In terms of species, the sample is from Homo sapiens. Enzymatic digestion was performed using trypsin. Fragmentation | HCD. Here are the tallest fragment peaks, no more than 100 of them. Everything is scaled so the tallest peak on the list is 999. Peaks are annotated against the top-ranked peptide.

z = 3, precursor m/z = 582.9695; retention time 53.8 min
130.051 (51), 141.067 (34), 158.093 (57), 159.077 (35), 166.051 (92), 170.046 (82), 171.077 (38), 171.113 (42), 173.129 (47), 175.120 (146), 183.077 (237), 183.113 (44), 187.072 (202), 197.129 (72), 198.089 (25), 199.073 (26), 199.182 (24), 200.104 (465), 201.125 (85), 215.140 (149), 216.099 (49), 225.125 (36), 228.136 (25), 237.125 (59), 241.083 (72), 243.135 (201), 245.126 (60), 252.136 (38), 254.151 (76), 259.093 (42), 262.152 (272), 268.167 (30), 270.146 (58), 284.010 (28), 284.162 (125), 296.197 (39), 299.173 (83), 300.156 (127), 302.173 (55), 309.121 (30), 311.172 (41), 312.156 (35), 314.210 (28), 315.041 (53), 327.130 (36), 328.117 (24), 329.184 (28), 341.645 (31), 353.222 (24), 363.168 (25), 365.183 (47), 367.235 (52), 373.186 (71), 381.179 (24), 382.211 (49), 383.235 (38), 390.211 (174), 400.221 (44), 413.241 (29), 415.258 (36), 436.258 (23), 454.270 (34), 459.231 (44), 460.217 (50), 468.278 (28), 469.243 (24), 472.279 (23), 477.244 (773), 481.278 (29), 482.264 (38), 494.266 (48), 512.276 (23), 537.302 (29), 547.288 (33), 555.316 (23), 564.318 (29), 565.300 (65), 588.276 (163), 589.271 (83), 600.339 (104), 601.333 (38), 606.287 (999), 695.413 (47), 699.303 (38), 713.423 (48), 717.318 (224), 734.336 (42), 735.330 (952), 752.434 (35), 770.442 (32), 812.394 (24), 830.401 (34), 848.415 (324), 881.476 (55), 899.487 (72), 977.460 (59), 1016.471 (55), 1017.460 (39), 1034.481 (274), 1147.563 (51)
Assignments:
y1-NH3: 158.093
int. GE-CO: 159.077
int. LG: 171.113
int. VT-CO: 173.129
y1: 175.120
b2-NH3: 183.077
int. VT-H2O: 183.113
int. GE: 187.072
int. SQ-H2O: 198.089
b2: 200.104
int. VT: 201.125
int. EL-CO: 215.140
int. SQ: 216.099
int. EL-H2O: 225.125
int. QV: 228.136
int. Q[Deamidated]E-H2O: 241.083
int. EL: 243.135
y2-NH3: 245.126
int. Q[Deamidated]E: 259.093
y2: 262.152
int. TSL-H2O: 284.162
int. SLL-H2O: 296.197
b3: 299.173
int. LGE: 300.156
int. TSL: 302.173
int. QVT-H2O: 311.172
int. SLL: 314.210
int. QVT: 329.184
y3-NH3: 373.186
b4-H2O: 382.211
y3: 390.211
b4: 400.221
int. LLGE: 413.241
int. TSLL: 415.258
y4-H2O: 459.231
y4-NH3: 460.217
b5-H2O: 469.243
y4: 477.244
y5-H2O: 588.276
b6: 600.339
y5: 606.287
b7-H2O: 695.413
b7: 713.423
y6-H2O: 717.318
y6: 735.330
b8-H2O: 752.434
b8: 770.442
y7-H2O: 830.401
y7: 848.415
b9-H2O: 881.476
b9: 899.487
y8: 977.460
y9-H2O: 1016.471
y9-NH3: 1017.460
y9: 1034.481
y10: 1147.563
First choice: AQVTSLLGELQ[Deamidated]ESQSR
ID confidence: firm, 99%
Next best: n/a
Elemental formula: C72H123N21O29; Calculated mass: 1745.8796 Da; Error: +4.1 ppm; Bonds covered: 13 of 15; Protein match: NF-kappa-B essential modulator (IKBKG, Q9Y6K9); Protein positions: 144-159; Species: Homo sapiens; Neutral mass: 1745.887 Da